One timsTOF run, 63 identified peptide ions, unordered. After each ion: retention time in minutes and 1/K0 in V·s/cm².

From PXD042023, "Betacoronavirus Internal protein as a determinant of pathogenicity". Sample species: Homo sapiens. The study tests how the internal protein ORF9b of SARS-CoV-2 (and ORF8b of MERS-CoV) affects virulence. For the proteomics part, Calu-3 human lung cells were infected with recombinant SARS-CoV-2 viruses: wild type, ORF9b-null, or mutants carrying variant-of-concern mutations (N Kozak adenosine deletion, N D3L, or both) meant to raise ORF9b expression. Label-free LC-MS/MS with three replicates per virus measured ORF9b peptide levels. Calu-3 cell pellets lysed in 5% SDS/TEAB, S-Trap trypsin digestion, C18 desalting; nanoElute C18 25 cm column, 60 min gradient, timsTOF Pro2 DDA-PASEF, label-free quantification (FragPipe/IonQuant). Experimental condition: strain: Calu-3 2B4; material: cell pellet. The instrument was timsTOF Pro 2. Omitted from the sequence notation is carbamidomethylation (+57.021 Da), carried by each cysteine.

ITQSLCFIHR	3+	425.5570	27.5	0.736
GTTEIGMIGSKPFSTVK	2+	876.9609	33.6	1.192
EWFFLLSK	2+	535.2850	50.0	0.884
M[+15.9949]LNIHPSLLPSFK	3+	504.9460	40.0	0.901
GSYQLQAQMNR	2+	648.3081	21.2	0.932
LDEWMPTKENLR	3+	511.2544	30.8	0.805
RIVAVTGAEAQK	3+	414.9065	13.4	0.760
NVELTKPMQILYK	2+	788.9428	37.0	1.081
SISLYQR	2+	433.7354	20.8	0.791
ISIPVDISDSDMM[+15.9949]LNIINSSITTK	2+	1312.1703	53.9	1.348
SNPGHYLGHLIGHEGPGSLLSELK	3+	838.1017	39.8	1.013
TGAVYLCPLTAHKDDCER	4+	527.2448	25.2	0.830
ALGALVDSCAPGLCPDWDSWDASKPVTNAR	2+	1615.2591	45.8	1.513
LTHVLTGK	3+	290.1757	10.2	0.702
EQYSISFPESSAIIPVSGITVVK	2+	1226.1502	51.2	1.317
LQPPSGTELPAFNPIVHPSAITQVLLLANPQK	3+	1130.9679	53.7	1.170
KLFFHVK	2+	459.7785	16.5	0.829
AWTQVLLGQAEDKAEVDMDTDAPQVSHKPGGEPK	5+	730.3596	39.0	0.955
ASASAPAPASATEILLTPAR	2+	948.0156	40.7	1.223
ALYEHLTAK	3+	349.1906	17.9	0.726
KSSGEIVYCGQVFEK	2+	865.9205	27.0	1.073
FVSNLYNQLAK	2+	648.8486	35.5	0.977
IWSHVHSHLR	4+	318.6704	10.3	0.692
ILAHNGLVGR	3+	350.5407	16.7	0.743
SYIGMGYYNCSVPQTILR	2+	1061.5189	43.8	1.214
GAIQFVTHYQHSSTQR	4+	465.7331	20.9	0.812
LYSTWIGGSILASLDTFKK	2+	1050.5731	52.0	1.343
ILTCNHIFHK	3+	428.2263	17.0	0.738
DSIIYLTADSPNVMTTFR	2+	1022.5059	49.2	1.217
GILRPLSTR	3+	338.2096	20.3	0.733
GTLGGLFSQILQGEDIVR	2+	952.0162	53.9	1.168
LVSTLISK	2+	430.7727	24.8	0.774
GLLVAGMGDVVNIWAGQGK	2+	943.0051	51.6	1.268
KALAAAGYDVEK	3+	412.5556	16.9	0.787
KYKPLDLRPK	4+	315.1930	13.0	0.694
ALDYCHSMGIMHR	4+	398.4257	24.9	0.742
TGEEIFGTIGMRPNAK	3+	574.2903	34.8	0.896
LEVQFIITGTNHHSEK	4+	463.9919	30.8	0.782
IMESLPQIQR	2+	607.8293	32.8	0.896
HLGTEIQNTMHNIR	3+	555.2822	24.5	0.885
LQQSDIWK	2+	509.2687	25.2	0.844
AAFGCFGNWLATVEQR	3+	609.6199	50.2	0.883
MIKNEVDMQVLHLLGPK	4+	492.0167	41.0	0.823
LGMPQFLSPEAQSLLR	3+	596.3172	49.6	0.857
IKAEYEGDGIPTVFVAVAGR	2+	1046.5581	42.9	1.220
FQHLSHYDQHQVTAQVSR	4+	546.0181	18.4	0.877
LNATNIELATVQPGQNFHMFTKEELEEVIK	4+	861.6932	47.4	1.093
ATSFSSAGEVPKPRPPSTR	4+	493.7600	21.3	0.853
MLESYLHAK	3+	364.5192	23.1	0.712
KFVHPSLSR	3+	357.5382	12.5	0.775
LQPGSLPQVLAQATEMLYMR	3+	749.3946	57.0	1.014
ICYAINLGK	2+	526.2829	32.0	0.884
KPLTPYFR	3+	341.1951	21.3	0.715
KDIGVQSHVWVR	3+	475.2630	20.5	0.812
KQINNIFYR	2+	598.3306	21.6	0.928
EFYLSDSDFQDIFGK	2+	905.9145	51.0	1.142
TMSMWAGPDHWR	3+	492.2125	34.2	0.796
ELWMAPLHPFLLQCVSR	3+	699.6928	50.4	0.912
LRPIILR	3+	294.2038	23.0	0.699
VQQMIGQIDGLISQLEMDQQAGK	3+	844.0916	52.9	1.050
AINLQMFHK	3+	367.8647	29.9	0.727
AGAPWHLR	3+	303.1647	19.4	0.695
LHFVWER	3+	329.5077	31.2	0.710